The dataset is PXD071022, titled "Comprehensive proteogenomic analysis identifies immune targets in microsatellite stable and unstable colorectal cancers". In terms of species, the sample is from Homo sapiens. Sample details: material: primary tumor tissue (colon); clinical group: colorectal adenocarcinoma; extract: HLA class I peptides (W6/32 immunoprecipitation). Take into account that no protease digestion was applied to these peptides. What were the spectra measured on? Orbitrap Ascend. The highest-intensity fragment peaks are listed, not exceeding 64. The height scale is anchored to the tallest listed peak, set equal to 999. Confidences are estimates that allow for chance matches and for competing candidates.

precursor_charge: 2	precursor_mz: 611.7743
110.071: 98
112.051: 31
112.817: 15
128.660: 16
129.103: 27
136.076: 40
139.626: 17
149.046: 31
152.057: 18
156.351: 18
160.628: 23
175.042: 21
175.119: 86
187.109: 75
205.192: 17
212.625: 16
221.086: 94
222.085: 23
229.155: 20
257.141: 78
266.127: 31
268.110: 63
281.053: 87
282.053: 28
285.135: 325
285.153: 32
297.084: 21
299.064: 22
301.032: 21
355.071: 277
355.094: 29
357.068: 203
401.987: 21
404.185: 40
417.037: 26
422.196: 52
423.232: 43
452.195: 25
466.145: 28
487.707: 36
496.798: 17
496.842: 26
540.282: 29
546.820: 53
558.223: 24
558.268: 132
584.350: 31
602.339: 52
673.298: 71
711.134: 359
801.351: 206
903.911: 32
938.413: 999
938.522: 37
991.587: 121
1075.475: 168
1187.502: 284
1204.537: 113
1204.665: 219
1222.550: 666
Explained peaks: 558.268 [y4], 673.298 [y5], 801.351 [y6], 938.413 [y7], 1075.475 [y8], 285.135 [b2], 422.196 [b3], 404.185 [b3-H2O], 257.141 [a2], 110.071 [imm(H)], 136.076 [imm(Y)]
Best match: FHHQDGYRY
Estimated confidence: almost certain
Formula: C56H71N17O15; Monoisotopic mass: 1221.5316 Da; Mass error: +2.0 ppm; Matched intensity: 38%; Cleavages seen: 5 of 8; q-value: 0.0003; Organism: Homo sapiens; Observed mass: 1221.534 Da; Order not fixed by the main ion series: G6-Y9